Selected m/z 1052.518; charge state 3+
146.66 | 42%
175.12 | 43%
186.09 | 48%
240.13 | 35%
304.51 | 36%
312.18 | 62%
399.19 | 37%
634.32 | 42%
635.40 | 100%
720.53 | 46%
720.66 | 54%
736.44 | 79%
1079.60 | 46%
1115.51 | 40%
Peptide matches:
#1 GQGGVPFSCVIVDEAGQSCEIETLTPLIHR: 0.60
Fragment ions: 175.12 = y(1), 186.09 = b(2), 312.18 = y(2), 399.19 = b(5), 635.40 = y(5), 736.44 = y(6), 1079.60 = y(9)

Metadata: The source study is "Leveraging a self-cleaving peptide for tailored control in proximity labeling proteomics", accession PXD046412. The sample analysed here came from Homo sapiens. Experimental condition: material: cells; extract: streptavidin pull-down of biotinylated proteins. The sample was digested using trypsin. Spectra from Q Exactive HF. The peak lists were processed by MaxQuant, which moves fragments of known charge to their 1+ m/z.